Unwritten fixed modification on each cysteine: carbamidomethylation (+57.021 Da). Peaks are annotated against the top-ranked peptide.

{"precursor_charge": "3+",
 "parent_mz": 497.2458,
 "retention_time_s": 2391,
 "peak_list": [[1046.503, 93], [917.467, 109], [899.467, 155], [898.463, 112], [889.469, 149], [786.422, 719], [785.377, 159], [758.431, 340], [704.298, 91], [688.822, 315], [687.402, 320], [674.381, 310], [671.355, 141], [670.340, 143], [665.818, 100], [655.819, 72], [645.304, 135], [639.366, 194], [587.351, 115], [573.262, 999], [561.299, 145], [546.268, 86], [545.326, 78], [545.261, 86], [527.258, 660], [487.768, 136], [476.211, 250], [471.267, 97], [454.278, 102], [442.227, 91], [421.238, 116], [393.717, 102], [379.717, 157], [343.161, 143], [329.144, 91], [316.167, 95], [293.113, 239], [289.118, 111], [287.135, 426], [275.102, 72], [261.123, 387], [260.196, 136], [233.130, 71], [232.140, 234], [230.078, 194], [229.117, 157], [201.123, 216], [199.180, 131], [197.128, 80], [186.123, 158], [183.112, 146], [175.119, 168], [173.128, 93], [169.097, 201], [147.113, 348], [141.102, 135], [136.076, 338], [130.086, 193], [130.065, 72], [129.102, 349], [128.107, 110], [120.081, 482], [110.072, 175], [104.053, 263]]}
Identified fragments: 104.053: M immonium; 120.081: F immonium; 141.102: int(PA-CO); 169.097: int(PA); 173.128: a(2); 175.119: y(1); 183.112: b(2)-H2O; 201.123: b(2); 232.140: y(2); 287.135: y(5)++; 316.167: int(PAF); 393.717: b(7)++; 471.267: b(4); 476.211: y(4); 573.262: y(5); 645.304: y(11)++; 688.822: y(12)++; 704.298: y(6); 758.431: a(7); 786.422: b(7); 889.469: a(8); 917.467: b(8)
Assignment: LSNRPAFMPS[Formyl]EGR
Estimated probability: 0.85
Runners-up: nothing close
Precursor mass error: +0.8 ppm
Explained intensity: 45%
Bond coverage: 8 of 12
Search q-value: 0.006
Observed mass: 1488.716 Da
Residues the ladder does not order: N3-R4, P5-F7, S10-E11

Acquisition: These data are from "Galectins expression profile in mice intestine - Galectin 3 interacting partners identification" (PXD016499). Taxonomy: Mus musculus. Sample conditions: strain: C57BL/6; material: jejunum enterocytes. Peptides were generated by digestion with trypsin. MS/MS fragmentation: HCD.